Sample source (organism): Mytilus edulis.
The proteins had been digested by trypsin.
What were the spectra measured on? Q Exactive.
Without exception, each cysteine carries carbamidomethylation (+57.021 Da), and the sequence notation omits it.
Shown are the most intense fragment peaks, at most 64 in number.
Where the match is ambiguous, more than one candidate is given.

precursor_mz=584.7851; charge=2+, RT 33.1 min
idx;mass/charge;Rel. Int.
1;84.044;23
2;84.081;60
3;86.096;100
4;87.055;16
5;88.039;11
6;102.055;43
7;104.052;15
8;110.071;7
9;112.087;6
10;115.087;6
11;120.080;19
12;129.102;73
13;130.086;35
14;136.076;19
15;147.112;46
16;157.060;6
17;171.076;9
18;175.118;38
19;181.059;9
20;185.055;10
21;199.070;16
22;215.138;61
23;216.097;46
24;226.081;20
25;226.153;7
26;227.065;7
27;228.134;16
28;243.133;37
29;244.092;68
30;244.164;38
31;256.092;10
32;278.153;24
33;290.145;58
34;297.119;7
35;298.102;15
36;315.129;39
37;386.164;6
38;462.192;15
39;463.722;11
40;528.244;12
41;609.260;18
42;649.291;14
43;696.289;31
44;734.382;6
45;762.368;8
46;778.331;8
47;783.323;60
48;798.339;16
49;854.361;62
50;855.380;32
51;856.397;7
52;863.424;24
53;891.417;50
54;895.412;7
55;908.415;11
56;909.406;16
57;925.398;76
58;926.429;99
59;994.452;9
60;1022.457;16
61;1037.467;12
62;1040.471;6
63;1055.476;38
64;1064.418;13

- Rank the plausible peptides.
  LEAYREEMK - firm

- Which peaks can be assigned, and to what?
  147.11: y1; 278.15: y2; 926.43: y7; 463.72: y7++; 1055.48: y8; 528.24: y8++; 243.13: b2; 762.37: b6; 891.42: b7; 1022.46: b8; 129.10: y1-H2O; 130.09: y1-NH3; 909.41: y7-NH3; 1037.47: y8-H2O; 215.14: a2; 734.38: a6; 863.42: a7; 84.04: imm. E-H2O; 84.08: imm. K-NH3; 86.10: imm. L/I; 102.06: imm. E; 104.05: imm. M; 112.09: imm. R-NH3; 136.08: imm. Y
Likely co-fragmented peptide: NEAASSFGDDR (2+), giving 175.12: y1; 244.09: b2; 290.15: y2; 315.13: b3; 386.16: b4; 462.19: y4; 609.26: y5; 696.29: y6; 783.32: y7; 854.36: y8; 925.40: y9